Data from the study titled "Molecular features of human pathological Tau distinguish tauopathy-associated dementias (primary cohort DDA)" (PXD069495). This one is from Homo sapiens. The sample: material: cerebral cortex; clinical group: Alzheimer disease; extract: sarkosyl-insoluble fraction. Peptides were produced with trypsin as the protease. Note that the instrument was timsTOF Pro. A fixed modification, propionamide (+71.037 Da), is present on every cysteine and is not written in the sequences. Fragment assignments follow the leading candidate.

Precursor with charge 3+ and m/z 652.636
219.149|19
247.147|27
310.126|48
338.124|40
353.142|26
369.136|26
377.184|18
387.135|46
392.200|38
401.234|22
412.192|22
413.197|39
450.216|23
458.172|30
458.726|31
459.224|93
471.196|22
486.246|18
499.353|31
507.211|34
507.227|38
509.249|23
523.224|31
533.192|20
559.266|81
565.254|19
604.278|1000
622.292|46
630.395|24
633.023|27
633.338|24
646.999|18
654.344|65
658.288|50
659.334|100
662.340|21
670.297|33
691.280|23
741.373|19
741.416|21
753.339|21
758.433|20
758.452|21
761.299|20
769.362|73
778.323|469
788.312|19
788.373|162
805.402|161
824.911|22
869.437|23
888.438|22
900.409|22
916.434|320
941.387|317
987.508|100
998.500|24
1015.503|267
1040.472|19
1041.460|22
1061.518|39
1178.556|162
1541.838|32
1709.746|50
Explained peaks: a2 = 219.149 | b2 = 247.147 | internal-CPD = 387.135 | y3 = 392.200 | internal-FHQ = 413.197 | internal-PDCA = 458.172 | b7++ = 458.726 | y7++ = 471.196 | y4 = 507.227 | internal-HQEQ = 523.224 | y5 = 604.278 | b5 = 659.334 | y6-NH3 = 761.299 | y6 = 778.323 | b6 = 788.373 | a7 = 888.438 | b7 = 916.434 | y7 = 941.387 | a8 = 987.508 | b8 = 1015.503 | y8 = 1040.472 | b9 = 1178.556 | y13 = 1709.746
Peptide call: FVFHQEQVYCPDCAK - 99%
Modified residues: only the fixed ones; Intensity explained: 70%; Backbone bonds with an ion: 9 of 14; Observed mass: 1954.886 Da; Order not fixed by the main ion series: F1-V2, F3-Q5, C13-K15